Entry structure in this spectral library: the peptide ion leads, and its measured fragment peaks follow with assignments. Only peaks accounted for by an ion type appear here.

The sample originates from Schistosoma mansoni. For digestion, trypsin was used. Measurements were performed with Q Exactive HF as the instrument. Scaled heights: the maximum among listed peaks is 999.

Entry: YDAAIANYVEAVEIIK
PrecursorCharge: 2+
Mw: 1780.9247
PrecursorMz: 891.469
mzs: [129.102,136.075,147.112,157.133,185.128,186.087,187.071,229.118,251.103,256.165,258.108,279.097,300.154,349.150,350.133,371.192,373.280,393.176,421.169,502.323,672.425,801.470,900.541,1063.595,1177.649,1248.676]
intensities: [59,501,78,57,43,44,35,60,84,49,120,667,69,38,999,55,44,96,383,129,213,179,215,66,80,640]
annotation: ["y1-H2O","imm Y","y1","internal-AI-CO","internal-AI","internal-AN","internal-DA","internal-VE","a2","internal-AAI","internal-DAA","b2","internal-VEA","internal-ANY","b3","internal-DAAI","y3","a4","b4","y4","y6","y7","y8","y9","y10","y11"]
Estimated confidence: high, 99%

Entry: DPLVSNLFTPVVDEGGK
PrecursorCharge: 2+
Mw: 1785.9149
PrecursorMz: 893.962
mzs: [129.102,130.086,147.112,169.133,183.149,185.092,197.128,211.144,213.087,261.155,296.196,298.176,308.159,310.213,315.166,326.170,372.187,390.198,397.242,411.223,425.240,505.226,512.271,604.293,739.397,800.413,901.462,1048.527,1161.612,1362.680]
intensities: [98,45,62,31,46,41,34,89,176,31,33,40,30,92,69,712,38,129,42,66,175,189,109,168,58,999,385,403,109,352]
annotation: ["y1-H2O","y1-NH3","y1","internal-PV-CO","internal-PL-CO","a2","internal-PV","internal-PL","b2","y3","internal-PVV","a3","b3-H2O","internal-PLV","internal-SNL","b3","y4-H2O","y4","a4","internal-PVVD","b4","y5","b5","y6","b7","y8","y9","y10","y11","y13"]
Estimated confidence: high, 99%